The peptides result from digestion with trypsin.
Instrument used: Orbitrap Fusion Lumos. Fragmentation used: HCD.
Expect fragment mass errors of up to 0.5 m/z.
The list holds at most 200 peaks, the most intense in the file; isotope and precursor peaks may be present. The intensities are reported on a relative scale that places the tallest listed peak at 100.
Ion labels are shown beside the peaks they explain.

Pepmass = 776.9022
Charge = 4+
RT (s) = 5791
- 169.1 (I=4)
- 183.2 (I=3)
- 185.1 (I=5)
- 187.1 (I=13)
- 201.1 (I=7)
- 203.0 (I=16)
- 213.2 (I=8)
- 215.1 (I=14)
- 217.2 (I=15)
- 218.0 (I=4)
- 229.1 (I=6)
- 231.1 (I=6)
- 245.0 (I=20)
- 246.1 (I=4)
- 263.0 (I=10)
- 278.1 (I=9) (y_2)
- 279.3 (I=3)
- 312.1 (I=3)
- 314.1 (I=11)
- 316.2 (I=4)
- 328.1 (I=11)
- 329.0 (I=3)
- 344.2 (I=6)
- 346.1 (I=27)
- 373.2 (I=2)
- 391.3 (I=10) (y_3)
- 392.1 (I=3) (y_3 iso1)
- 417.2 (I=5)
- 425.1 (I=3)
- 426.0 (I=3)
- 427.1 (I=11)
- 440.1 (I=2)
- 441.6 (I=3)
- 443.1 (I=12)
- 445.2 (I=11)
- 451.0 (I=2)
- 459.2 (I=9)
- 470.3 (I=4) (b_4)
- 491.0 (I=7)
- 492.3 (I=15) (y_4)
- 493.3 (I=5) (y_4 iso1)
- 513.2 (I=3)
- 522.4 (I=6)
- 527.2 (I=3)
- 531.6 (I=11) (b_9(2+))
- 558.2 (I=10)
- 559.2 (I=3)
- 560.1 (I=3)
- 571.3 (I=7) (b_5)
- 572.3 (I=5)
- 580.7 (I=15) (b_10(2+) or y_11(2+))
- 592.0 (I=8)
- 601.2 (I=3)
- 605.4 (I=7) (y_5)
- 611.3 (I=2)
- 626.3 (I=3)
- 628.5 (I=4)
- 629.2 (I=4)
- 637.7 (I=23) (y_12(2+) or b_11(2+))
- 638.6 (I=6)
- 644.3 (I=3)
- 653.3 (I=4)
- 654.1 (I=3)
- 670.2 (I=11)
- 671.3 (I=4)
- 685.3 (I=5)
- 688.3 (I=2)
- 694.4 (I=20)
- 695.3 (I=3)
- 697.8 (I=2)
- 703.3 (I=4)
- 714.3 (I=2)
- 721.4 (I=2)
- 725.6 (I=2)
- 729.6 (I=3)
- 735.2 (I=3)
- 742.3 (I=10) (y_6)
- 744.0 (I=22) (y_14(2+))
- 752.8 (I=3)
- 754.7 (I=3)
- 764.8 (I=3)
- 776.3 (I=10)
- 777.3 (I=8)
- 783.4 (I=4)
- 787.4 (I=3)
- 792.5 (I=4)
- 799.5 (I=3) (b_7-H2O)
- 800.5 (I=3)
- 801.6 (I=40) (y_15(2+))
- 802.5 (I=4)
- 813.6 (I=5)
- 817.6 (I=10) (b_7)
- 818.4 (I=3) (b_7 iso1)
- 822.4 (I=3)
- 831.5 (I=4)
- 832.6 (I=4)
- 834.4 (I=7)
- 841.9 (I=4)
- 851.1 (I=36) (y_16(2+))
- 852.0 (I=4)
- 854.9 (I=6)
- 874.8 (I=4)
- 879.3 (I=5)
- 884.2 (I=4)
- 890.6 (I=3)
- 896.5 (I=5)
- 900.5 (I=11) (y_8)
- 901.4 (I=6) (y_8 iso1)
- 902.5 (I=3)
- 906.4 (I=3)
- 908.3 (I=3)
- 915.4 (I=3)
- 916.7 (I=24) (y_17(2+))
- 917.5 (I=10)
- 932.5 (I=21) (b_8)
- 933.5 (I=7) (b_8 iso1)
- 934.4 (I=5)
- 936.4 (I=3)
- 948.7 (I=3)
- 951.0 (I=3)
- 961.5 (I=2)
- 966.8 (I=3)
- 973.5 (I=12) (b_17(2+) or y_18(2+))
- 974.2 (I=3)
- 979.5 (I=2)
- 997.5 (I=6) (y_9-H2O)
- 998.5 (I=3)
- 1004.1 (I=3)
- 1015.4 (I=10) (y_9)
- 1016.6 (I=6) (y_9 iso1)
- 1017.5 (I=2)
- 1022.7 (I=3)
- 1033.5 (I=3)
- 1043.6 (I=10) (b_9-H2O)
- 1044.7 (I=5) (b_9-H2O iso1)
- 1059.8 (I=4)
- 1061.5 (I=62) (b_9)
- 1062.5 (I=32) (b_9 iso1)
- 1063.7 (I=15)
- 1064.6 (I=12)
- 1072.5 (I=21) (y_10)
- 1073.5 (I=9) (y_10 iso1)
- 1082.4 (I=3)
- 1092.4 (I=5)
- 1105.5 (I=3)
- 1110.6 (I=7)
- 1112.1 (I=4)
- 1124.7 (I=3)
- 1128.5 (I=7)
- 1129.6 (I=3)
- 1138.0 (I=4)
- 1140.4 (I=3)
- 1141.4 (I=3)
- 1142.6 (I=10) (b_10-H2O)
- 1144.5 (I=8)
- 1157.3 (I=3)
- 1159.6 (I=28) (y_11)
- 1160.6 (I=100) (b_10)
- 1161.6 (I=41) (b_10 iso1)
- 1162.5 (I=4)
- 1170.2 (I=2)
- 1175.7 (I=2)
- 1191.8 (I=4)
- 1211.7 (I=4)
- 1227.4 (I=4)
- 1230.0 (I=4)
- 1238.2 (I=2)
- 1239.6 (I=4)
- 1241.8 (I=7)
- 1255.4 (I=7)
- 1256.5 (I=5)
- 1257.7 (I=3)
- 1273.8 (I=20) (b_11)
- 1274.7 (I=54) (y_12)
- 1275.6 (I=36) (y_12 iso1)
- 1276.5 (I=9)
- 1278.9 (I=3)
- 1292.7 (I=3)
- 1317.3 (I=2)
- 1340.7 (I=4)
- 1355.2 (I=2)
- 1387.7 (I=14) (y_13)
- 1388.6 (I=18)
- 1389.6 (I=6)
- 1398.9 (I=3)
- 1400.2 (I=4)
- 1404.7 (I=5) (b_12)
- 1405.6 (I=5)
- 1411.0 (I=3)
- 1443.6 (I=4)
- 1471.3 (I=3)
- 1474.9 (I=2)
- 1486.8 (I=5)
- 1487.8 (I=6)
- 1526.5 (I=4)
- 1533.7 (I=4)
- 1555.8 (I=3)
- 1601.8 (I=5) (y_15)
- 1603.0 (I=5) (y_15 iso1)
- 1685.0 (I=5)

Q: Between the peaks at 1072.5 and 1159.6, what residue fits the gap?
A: With a residue mass of 87.0, serine (S) matches the gap of 87.1.

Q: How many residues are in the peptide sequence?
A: Its length is 28 residues.

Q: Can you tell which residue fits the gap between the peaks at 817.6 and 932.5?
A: The observed gap, 114.9, agrees with the residue mass of aspartate (D), 115.0.

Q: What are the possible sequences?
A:
1) KVLETVFDEVIMVDVLDSGDSAHLTLMK (very high)

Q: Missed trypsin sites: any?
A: 1, after K1.

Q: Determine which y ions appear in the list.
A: y2, y3, y4, y5, y6, y8, y9, y10, y11, y12, y13, y14, y15, y16 and y17.

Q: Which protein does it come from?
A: Glycogenin-1 (GYG1, P46976), residues 49 to 76.

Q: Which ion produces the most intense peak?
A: The peak at m/z 1160.6 comes from b_10, that is, the first 10 residues (KVLETVFDEV), charge 1+.